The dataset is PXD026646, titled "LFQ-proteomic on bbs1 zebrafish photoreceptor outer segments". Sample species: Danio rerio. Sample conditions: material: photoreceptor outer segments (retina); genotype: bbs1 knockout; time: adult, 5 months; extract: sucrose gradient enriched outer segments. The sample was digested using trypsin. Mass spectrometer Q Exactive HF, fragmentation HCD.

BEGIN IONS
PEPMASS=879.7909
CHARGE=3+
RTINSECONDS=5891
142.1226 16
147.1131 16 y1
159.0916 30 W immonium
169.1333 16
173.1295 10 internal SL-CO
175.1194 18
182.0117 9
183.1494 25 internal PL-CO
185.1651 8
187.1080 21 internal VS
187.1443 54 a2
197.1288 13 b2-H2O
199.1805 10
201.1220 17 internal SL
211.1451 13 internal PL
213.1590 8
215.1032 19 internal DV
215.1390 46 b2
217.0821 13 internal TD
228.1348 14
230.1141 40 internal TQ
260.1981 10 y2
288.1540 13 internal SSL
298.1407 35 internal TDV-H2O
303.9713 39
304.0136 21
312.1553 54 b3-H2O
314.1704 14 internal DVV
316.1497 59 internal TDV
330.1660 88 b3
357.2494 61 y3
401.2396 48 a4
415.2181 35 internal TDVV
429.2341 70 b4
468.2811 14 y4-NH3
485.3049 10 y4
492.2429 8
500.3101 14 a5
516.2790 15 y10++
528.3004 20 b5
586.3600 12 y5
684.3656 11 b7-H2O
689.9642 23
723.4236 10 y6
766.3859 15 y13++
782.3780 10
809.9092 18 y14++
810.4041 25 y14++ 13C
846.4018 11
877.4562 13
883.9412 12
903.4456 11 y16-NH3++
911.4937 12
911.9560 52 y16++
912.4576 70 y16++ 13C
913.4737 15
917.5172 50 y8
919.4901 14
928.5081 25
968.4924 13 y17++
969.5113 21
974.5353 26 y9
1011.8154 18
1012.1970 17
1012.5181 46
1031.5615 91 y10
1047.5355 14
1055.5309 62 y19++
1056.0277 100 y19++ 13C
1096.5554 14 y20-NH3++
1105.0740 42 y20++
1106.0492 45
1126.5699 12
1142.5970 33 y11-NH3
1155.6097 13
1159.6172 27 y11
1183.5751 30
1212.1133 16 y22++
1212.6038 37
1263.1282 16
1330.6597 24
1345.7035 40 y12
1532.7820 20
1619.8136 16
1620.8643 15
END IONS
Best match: ITDVVSSLGFSWWQGGPPHTQPLK
How sure: 99%
Mods: none; Chemical formula: C123H181N31O34; Species: Danio rerio; Order not fixed by the main ion series: I1-T2, G9-F10